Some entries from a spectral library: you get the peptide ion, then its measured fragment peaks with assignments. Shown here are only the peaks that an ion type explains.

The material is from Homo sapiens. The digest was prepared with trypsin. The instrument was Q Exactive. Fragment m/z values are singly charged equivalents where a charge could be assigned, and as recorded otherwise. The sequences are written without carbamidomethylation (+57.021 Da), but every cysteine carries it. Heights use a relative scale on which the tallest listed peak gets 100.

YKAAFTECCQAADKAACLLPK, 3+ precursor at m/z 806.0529
- [226.16, 13] = y2-H2O
- [244.17, 100] = y2
- [275.14, 4] = b2-NH3
- [290.15, 3] = int(AAF)
- [292.16, 25] = b2
- [345.16, 3] = int(ACL)
- [357.25, 9] = y3
- [363.20, 13] = b3
- [581.30, 8] = b5
- [772.42, 5] = y7
- [800.39, 3] = precursor-NH3 3+
- [893.89, 4] = b16 2+
- [900.54, 3] = y8
- [1015.56, 5] = y9
- [1086.60, 10] = y10
- [1157.63, 5] = y11
- [1445.73, 3] = y13
- [1734.82, 3] = y15
- [1835.85, 24] = y16
- [1982.93, 10] = y17
- [2053.95, 17] = y18
- [2124.98, 62] = y19
- [2416.15, 39] = precursor
Probability correct: 0.99